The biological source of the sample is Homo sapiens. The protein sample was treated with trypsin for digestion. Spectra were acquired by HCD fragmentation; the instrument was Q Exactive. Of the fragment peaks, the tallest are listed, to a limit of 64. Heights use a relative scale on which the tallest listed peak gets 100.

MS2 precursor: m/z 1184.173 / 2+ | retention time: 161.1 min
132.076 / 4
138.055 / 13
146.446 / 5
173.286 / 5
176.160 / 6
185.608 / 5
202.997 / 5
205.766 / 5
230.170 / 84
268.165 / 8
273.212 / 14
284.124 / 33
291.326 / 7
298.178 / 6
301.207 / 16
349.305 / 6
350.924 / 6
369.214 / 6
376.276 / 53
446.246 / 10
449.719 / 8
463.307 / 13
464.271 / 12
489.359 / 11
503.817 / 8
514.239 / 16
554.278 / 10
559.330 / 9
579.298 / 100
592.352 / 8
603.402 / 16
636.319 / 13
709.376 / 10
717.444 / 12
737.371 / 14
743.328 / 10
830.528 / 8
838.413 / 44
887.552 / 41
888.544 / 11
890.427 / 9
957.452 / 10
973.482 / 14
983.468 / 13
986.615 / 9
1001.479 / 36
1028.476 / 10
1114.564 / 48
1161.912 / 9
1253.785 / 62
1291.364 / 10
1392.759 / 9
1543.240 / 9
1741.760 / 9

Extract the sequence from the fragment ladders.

A neutral mass of 2366.331 Da follows from the precursor at m/z 1184.173 with charge 2+.

y series, reading in from the C-terminus, initial value water plus a proton (19.018):
y1 376.276: +357.258 = K(+229.16)
y2 489.359: +113.083 = L/I
y3 603.402: +114.043 = N
y4 717.444: +114.042 = N
y5 830.528: +113.084 = L/I
y6 887.552: +57.024 = G
y7 986.615: +99.063 = V
y 1253.785: +267.170 = a gap of unknown composition
MH+ minus the last y ion: 1113.55 = a gap of unknown composition

b ladder as read from the N-terminus, with a proton (1.007) as the base:
b1 301.207: +300.200 = A with the terminal +229.16
b2 464.271: +163.064 = Y
b3 579.298: +115.027 = D
b4 636.319: +57.021 = G
b5 737.371: +101.052 = T
b6 838.413: +101.042 = T
b7 1001.479: +163.066 = Y
b8 1114.564: +113.085 = L/I

These steps get as far as [TMT6plex]-AYDGTTYL{267.170}VGLNNLK[TMT6plex], leaving the gaps open. L = Leu or Ile.

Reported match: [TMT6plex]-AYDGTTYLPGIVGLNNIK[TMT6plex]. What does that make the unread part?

PGI accounts for the 267.170 gap (calc. 267.158).
Whole peptide: calculated 2366.325 Da, measured 2366.331.

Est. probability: 99%
Marked peaks: cleaved tag 230.170; internal-LPG 268.165; a1 273.212; b1 301.207; y1 376.276; b2 464.271; y2 489.359; b3 579.298; y3 603.402; b4 636.319; a5 709.376; y4 717.444; b5 737.371; y5 830.528; b6 838.413; y6 887.552; a7 973.482; b7-H2O 983.468; y7 986.615; b7 1001.479; b8 1114.564; y10 1253.785